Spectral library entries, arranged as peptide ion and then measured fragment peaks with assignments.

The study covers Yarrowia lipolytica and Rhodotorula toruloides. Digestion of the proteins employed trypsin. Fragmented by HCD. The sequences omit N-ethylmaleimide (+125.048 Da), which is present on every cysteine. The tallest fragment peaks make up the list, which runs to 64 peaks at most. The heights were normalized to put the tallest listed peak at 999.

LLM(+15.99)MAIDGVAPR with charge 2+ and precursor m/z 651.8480
110.0712|144
120.0807|173
124.0182|94
129.1019|161
130.0862|137
136.0758|403
145.0192|103
147.1127|276
173.1283|999
175.1190|130 <y1+>
178.3119|143
178.3270|154
182.0810|382
187.1449|113
199.1808|310 <a2+>
201.1231|348
201.4188|138
263.5083|113
272.1692|150 <y2+>
341.1838|213
343.2098|184 <y3+>
345.1489|155
374.2127|289 <b3+>
463.2023|249 <int LM(+15.99)MA>
499.3040|173 <y5+>
538.7658|391 <y10++>
565.3161|342
569.8663|130
614.3271|505 <y6+>
620.2659|412
634.3239|150
634.8297|168
727.4095|641 <y7+>
740.3664|189
740.8678|998
797.4131|208
798.4496|549 <y8+>
802.2871|267
832.9396|186
862.4036|143
866.4047|151
875.9374|152
876.4471|752
929.4880|768 <y9+>
1012.5383|180
1017.5052|337
1018.5037|381
1076.5292|484 <y10+>
1131.5940|225
Est. probability: 99%

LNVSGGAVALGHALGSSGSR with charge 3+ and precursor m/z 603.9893
120.0803|34
136.0752|29
141.1018|52
147.0758|91
178.3113|46
178.3293|25
183.1123|89
186.1230|48
200.1385|52 <a2+>
211.1073|88 <b2-NH3+>
217.1333|126
228.1338|505 <b2+>
245.1280|388 <y2-NH3+>
260.1600|130
272.1752|45
273.1192|40 <int SGGA>
282.1814|27
300.1700|41
327.2036|80 <b3+>
344.1971|632
359.2292|80
369.2136|34
372.1900|37
379.1998|25
393.1796|23
397.2086|47 <b4-NH3+>
405.2090|22
414.2321|24 <b4+>
429.2856|114
443.2235|34
457.2812|331
493.2346|23 <y5+>
521.2743|35 <y11++>
528.2830|31 <b6+>
550.2591|67 <y6+>
556.7947|104 <y12++>
579.2465|49
586.3173|48
589.3090|23
589.8124|56
598.3184|27 <p-NH3+++>
606.3287|97 <y13++>
641.8479|55 <y14++>
663.3414|82 <y7+>
670.3594|103 <y15++>
692.3299|26
698.8692|494 <y16++>
733.3818|56 <y17-H2O++>
734.3802|116 <y8+>
742.3857|999 <y17++>
782.9114|27 <y18-H2O++>
791.9195|627 <y18++>
793.3683|38
796.9138|25
840.4301|22 <y19-NH3++>
848.9427|127 <y19++>
854.4284|30
871.4350|91 <y9+>
889.4140|38
907.4210|141
928.4613|222 <y10+>
1041.5402|110 <y11+>
1112.5818|141 <y12+>
1211.6360|24
Est. probability: 99%